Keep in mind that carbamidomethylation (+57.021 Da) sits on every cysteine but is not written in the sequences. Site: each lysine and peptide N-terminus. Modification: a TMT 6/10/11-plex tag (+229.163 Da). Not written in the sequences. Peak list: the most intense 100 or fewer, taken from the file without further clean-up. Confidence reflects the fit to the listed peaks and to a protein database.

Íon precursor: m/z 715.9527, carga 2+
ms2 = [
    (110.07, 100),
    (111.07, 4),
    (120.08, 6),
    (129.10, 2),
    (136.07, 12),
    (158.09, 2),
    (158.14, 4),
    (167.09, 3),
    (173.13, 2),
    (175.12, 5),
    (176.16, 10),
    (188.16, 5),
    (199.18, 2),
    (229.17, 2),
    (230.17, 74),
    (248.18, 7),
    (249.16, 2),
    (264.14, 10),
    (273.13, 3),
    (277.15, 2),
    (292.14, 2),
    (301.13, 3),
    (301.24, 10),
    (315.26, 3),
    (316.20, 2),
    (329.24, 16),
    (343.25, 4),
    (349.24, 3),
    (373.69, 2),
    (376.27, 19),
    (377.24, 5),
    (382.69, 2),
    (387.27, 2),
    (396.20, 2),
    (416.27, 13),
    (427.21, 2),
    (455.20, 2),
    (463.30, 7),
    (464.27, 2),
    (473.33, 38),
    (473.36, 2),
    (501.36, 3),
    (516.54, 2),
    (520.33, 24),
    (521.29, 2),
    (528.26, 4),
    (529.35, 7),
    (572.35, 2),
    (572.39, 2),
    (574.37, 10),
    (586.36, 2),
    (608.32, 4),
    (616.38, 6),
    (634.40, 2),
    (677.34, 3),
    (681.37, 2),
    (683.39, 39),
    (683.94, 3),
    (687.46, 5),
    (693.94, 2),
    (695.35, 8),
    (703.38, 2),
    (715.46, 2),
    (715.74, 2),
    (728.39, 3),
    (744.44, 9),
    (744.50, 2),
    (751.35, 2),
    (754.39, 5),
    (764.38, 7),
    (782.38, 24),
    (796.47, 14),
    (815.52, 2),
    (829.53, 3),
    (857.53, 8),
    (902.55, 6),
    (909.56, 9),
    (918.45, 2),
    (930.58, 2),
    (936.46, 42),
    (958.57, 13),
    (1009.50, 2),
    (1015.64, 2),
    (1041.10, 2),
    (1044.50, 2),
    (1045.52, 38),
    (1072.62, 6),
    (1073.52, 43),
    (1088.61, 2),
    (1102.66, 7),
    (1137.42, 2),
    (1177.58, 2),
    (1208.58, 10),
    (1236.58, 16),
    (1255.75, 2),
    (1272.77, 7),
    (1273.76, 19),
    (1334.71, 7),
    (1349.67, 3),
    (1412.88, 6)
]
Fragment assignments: 376.27 [y1 +K], 473.33 [y2 +P], 574.37 [y3 +T], 687.46 [y4 +L], 815.52 [y5 +Q], 902.55 [y6 +S], 1015.64 [y7 +I], 1102.66 [y8 +S], 329.24 [b1 +V], 416.27 [b2 +S], 529.35 [b3 +I], 616.38 [b4 +S], 744.44 [b5 +Q], 857.53 [b6 +L], 958.57 [b7 +T], 301.24 [a1], 501.36 [a3], 829.53 [a6], 930.58 [a7], 230.17 [intact tag]
Peptide call: VSISQLTPK
Probability correct: 99%
Monoisotopic mass: 1429.8910 Da
Stretches of unproven order: none

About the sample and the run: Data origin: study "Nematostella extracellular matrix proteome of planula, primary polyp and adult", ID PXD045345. The sample analysed here came from Nematostella vectensis. Peptides were generated by digestion with trypsin. Source instrument: Q Exactive.